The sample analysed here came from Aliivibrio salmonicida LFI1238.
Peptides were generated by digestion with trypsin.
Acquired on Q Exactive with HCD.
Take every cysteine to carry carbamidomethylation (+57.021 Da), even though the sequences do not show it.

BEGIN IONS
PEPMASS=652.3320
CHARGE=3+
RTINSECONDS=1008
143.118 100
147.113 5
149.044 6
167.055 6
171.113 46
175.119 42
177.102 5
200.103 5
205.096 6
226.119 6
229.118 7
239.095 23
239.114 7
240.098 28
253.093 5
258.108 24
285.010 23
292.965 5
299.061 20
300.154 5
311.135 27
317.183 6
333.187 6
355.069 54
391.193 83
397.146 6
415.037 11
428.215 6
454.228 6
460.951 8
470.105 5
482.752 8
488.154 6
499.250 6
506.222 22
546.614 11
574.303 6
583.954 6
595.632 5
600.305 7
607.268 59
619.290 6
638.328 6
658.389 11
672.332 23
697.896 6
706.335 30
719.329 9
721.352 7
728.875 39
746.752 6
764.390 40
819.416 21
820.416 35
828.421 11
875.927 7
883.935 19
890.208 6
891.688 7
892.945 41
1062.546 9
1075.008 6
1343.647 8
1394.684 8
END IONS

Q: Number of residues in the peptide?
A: The peptide has 18 residues.

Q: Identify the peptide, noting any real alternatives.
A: AVEQALGSHDKLVTN[+0.9840]SER
Match confidence: confident, 99%

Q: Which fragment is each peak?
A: y1 175.12, y3 391.19, y4 506.22, y5 607.27, y6 706.34, y7 819.42, y9 1062.55, y10++ 600.31, y12 1343.65, y12++ 672.33, y13++ 728.88, y14++ 764.39, y15++ 828.42, y16++ 892.95, y16+++ 595.63, b2 171.11, b3 300.15, b4 428.22, b5 499.25, y16-H2O++ 883.94, a2 143.12, int(QA) 200.10, int(VE) 229.12, int(EQ-H2O) 240.10, int(HD) 253.09, int(EQ) 258.11, int(GSHD) 397.15